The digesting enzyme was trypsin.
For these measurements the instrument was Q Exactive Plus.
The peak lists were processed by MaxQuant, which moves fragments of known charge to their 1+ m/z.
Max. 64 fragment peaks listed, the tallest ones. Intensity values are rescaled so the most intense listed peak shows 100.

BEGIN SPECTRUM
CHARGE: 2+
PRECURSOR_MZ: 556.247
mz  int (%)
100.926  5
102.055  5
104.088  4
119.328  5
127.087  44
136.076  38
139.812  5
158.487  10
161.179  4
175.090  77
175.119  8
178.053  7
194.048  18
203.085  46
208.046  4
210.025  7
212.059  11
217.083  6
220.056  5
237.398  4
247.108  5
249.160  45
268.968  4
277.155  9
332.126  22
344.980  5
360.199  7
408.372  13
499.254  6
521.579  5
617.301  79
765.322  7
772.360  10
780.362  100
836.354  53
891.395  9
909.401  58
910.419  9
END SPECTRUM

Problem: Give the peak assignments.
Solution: y1 +R (175.12) | y3 +NA (360.20) | y6 +GAE (617.30) | y7 +Y (780.36) | y8 +E (909.40) | b2 +AM (203.09) | b3 +E (332.13) | y8-H2O (891.40) | a2 (175.09) | imm E (102.06) | imm Y (136.08)

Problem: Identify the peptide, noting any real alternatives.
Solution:
* AMEYGAENAR - almost certain

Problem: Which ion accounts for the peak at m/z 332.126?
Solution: The ion b3 gives the peak at m/z 332.126; it corresponds to the first 3 residues (AME), charge 1+.

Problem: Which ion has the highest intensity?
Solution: m/z 780.362 is assigned as y7, that is, the last 7 residues (YGAENAR), charge 1+.

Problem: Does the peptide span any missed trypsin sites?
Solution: Missed cleavages: none.